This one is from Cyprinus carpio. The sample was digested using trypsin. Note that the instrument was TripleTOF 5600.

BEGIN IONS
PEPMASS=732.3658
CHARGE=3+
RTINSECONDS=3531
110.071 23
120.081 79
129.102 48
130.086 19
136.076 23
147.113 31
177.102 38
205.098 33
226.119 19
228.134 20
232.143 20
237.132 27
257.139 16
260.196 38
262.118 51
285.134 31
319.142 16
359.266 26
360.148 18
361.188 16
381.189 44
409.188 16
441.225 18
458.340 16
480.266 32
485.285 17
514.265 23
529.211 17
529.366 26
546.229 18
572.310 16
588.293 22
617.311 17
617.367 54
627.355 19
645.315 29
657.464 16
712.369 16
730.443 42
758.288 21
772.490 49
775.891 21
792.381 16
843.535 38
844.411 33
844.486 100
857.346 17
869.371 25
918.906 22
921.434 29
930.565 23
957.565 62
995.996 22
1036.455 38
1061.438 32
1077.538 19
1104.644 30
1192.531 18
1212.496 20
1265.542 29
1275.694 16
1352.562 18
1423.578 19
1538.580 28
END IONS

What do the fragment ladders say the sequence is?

The precursor at m/z 732.3658, charge 3+, has a neutral mass of 2194.076 Da.

Reading from the C-terminal end, the y series starts at water plus a proton (19.018):
y1 147.113: +128.095 = K
y2 260.196: +113.083 = L/I
y3 359.266: +99.070 = V
y4 458.340: +99.074 = V
y5 529.366: +71.026 = A
y6 657.464: +128.098 = K
y7 772.490: +115.026 = D
y8 843.535: +71.045 = A
y9 930.565: +87.030 = S
Difference between MH+ and the last y ion: 1264.52 = a stretch of undetermined residues

b ladder (N-terminus first), start = proton (1.007):
b2 205.098: +204.091 = a gap that fits F + G (order open)
b3 262.118: +57.020 = G
b4 409.188: +147.070 = F
b6 645.315: +236.127 = a gap that fits H + V (order open)
b7 792.381: +147.066 = F
b8 921.434: +129.053 = E
b9 1036.455: +115.021 = D
b11 1265.542: +229.087 = a gap that fits D + N, or Q + T (order open)
b12 1352.562: +87.020 = S

Sequence with mass gaps: <204.091>GF<236.127>FED<229.087>SADKAVVLK. Mass does not tell L from I, so L stands for either.

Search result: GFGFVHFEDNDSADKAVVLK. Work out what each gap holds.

The gap of 204.091 is GF, calculated 204.090.
The gap of 236.127 is VH, calculated 236.127.
The gap of 229.087 is ND, calculated 229.070.
Calculated mass 2194.069 Da; observed 2194.076 Da.

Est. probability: 99%
Marked peaks:
y1: 147.113
y2: 260.196
y3: 359.266
y4: 458.340
y5: 529.366
y6: 657.464
y7: 772.490
y8: 843.535
y9: 930.565
y14^2+: 775.891
y15^2+: 844.411
y18^2+: 995.996
b2: 205.098
b3: 262.118
b4: 409.188
b6: 645.315
b7: 792.381
b8: 921.434
b9: 1036.455
b11: 1265.542
b12: 1352.562
b13: 1423.578
b16^2+: 869.371
b17^2+: 918.906
y1-18: 129.102
y1-17: 130.086
a2: 177.102
int HF-28: 257.139
int HF: 285.134
int GFVH: 441.225
imm. H: 110.071
imm. F: 120.081